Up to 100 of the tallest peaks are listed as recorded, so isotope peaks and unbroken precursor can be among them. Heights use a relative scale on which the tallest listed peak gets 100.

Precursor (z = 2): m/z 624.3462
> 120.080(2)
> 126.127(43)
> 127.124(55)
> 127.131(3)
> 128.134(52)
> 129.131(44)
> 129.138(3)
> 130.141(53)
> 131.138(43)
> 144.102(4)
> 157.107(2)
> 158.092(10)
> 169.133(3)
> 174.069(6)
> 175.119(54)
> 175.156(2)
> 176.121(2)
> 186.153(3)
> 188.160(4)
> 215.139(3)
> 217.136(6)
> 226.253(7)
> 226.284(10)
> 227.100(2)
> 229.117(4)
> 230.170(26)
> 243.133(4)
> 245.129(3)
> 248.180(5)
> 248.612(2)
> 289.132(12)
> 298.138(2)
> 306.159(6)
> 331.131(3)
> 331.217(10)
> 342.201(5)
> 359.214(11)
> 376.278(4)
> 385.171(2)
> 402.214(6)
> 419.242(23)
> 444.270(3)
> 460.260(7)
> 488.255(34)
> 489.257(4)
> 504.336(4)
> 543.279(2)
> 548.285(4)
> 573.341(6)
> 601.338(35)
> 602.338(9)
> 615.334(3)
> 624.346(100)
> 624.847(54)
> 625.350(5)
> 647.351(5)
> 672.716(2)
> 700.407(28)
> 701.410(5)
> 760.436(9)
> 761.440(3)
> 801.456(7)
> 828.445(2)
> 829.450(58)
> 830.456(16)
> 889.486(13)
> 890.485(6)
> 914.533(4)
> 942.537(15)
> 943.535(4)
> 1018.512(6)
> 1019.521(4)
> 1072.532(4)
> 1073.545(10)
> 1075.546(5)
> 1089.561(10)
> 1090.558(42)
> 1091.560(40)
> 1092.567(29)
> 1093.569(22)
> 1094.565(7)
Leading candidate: (tmt)-EEIVELMR
Posterior probability: 99%
Also possible: none
Modifications: a TMT 6/10/11-plex tag on the N-terminus; Calculated monoisotopic mass: 1246.6794 Da; Precursor mass error: -1.3 ppm; Matched intensity: 78%; Backbone bonds with an ion: 7 of 7; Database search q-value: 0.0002; Taxon: Homo sapiens; Precursor neutral mass: 1246.678 Da; Order not fixed by the main ion series: none
What each peak is:
m/z 624.346: precursor^2
m/z 829.450: b5
m/z 127.124: reporter ion
m/z 175.119: y1
m/z 624.847: precursor^2 iso1
m/z 130.141: reporter ion
m/z 128.134: reporter ion
m/z 129.131: reporter ion
m/z 126.127: reporter ion
m/z 131.138: reporter ion
m/z 601.338: b3
m/z 488.255: b2
m/z 700.407: b4
m/z 230.170: cleaved tag
m/z 419.242: y3
m/z 830.456: b5 iso1
m/z 942.537: b6
m/z 889.486: y7
m/z 289.132: y2-17
m/z 359.214: b1
m/z 158.092: y1-17
m/z 331.217: a1
m/z 760.436: y6
m/z 602.338: b3 iso1
m/z 460.260: a2
m/z 801.456: a5
m/z 890.485: y7 iso1
m/z 306.159: y2
m/z 573.341: a3
m/z 402.214: y3-17
m/z 625.350: precursor^2 iso2
m/z 342.201: internal EIV
m/z 701.410: b4 iso1
m/z 647.351: y5
m/z 943.535: b6 iso1
m/z 489.257: b2 iso1
m/z 229.117: internal VE
m/z 243.133: internal EI
m/z 914.533: a6
m/z 548.285: y4
m/z 761.440: y6 iso1
m/z 215.139: internal EI-28
m/z 129.138: reporter ion
m/z 615.334: precursor-18^2
m/z 127.131: reporter ion
m/z 176.121: y1 iso1
m/z 157.107: y1-18

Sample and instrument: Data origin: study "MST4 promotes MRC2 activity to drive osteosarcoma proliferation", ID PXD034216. Species: Homo sapiens. Sample conditions: strain: SaOS-2; material: osteosarcoma cells; tmt mix: MST4 overexpression and empty vector control, three replicates each. Proteolysis: trypsin. Acquisition: HCD on Orbitrap Fusion.